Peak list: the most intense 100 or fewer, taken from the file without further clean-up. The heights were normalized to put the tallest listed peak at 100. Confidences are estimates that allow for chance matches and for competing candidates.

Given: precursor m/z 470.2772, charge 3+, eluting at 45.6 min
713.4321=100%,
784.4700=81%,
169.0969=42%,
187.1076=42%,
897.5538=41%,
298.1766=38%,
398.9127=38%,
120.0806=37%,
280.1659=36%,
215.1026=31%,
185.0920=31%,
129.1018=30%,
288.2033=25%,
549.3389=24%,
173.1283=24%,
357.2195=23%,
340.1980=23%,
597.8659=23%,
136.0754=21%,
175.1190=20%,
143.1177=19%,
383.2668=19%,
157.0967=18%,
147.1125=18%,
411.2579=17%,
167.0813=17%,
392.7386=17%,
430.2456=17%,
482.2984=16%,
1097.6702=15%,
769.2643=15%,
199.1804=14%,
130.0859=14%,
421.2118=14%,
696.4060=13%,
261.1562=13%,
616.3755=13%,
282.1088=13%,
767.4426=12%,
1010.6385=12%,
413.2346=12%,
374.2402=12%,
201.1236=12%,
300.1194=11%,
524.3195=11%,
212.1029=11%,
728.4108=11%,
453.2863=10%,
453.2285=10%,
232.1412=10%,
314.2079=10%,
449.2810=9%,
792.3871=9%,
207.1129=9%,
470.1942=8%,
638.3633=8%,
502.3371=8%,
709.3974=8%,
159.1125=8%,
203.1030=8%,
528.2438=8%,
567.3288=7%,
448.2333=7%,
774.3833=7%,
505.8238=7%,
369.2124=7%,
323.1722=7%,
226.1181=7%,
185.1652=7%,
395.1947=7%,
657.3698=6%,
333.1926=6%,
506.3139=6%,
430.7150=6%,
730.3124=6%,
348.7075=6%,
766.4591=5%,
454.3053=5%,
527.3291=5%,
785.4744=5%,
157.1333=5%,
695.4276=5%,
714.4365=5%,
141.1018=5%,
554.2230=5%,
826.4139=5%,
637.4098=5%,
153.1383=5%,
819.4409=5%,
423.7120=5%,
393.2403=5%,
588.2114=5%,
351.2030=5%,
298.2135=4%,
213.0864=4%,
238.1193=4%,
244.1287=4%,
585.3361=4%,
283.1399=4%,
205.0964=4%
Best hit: VDPSLIAPNKLNK
ID confidence: 99%
Mods: none
Chemical formula: C63H109N17O19
Backbone bonds with an ion: 11 of 12
Annotated peaks:
- y1 +K, 147.1125
- y2 +N, 261.1562
- y3 +L, 374.2402
- y4 +K, 502.3371
- y5 +N, 616.3755
- y6 +P, 713.4321
- y6 2+, 357.2195
- y7 +A, 784.4700
- y7 2+, 392.7386
- y8 +I, 897.5538
- y8 2+, 449.2810
- y9 +L, 1010.6385
- y9 2+, 505.8238
- y10 +S, 1097.6702
- y10 2+, 549.3389
- y11 2+ +P, 597.8659
- y11 3+, 398.9127
- b2 +VD, 215.1026
- y1-H2O, 129.1018
- y1-NH3, 130.0859
- y2-NH3, 244.1287
- y6-NH3 2+, 348.7075
- y7-NH3, 767.4426
- a2, 187.1076
- int PSL-H2O, 280.1659
- int DPS-H2O, 282.1088
- int APN, 283.1399
- int PSL, 298.1766
- int LIA, 298.2135
- int DPS, 300.1194
- int SLI, 314.2079
- int PNK, 340.1980
- int PSLI, 411.2579
- int PNKL, 453.2863
- int PSLIA, 482.2984
- int PNKLN, 567.3288
- y7 2+ isotope, 393.2403
- y6 isotope, 714.4365
- y7 isotope, 785.4744

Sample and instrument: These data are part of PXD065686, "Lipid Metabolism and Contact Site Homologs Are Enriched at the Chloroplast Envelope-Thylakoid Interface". Derived from Lathyrus oleraceus. Proteins were subjected to digestion with trypsin. The measurements were made on Orbitrap Eclipse.